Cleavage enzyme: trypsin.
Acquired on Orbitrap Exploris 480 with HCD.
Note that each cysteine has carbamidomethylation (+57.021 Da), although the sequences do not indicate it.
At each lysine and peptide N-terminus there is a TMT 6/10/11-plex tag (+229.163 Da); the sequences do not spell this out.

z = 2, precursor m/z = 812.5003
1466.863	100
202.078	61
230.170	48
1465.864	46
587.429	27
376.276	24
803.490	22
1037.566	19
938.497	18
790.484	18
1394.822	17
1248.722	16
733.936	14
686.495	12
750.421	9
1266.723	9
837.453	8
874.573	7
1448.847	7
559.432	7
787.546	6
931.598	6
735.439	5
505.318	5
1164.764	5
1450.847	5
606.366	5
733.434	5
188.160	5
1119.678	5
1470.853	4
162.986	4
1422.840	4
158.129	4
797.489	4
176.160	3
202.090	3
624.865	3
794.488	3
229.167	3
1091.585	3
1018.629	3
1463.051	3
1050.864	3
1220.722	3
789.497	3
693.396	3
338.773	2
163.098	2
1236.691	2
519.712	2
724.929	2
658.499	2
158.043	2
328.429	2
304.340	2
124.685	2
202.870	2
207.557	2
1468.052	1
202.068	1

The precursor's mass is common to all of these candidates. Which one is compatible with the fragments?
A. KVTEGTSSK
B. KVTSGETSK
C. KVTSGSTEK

Candidate C: KVTSGSTEK. Matching b and y ions: 9 for A, 13 for B and 17 for C.

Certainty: 0.99
Explained peaks: 230.170 = tag ion; 376.276 = y1; 505.318 = y2; 559.432 = a1; 587.429 = b1; 606.366 = y3; 624.865 = b8²⁺; 658.499 = a2; 686.495 = b2; 693.396 = y4; 750.421 = y5; 787.546 = b3; 803.490 = parent-H2O²⁺; 837.453 = y6; 874.573 = b4; 931.598 = b5; 938.497 = y7; 1018.629 = b6; 1037.566 = y8; 1119.678 = b7; 1220.722 = a8; 1248.722 = b8